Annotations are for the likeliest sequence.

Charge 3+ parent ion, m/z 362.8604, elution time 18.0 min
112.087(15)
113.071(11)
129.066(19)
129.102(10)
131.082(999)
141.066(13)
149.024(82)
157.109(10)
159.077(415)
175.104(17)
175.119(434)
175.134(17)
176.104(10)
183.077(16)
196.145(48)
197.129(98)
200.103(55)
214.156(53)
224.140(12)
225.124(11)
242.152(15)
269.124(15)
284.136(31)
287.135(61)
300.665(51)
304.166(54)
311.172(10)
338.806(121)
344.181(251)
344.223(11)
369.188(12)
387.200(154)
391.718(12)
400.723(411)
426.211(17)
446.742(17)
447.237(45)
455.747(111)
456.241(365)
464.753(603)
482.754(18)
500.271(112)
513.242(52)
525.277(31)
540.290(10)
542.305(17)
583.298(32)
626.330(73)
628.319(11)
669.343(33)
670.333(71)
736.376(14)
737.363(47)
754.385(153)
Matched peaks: {"y1 +R": 175.119, "y3 +PD": 387.200, "y5(2+) +GR": 300.665, "y6(2+) +S": 344.181, "y7(2+) +L": 400.723, "y8(2+) +Q": 464.753, "y9(2+) +A": 500.271, "b2 +SA": 159.077, "b3 +Q": 287.135, "y1-18": 157.109, "y3-18": 369.188, "y5-17": 583.298, "y6-18": 669.343, "y6-17": 670.333, "y7-18(2+)": 391.718, "y8-18(2+)": 455.747, "y8-17(2+)": 456.241, "b2-18": 141.066, "b3-18": 269.124, "a2": 131.082, "internal AQ": 200.103, "internal QL-28": 214.156, "internal QL": 242.152, "internal GRPD": 426.211, "Imm-R-17": 112.087}
Peptide call: SAQLSGRPDR (99%)
PTMs: none | Chemical formula: C43H75N17O16 | Error: +1.5 ppm | Backbone bonds with an ion: 7 of 9 | Protein: Rho-related GTP-binding protein RhoN (RND2, P52198) | Neutral mass: 1085.559 Da

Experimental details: Sample species: Homo sapiens. enzyme=trypsin. Fragmentation type: HCD.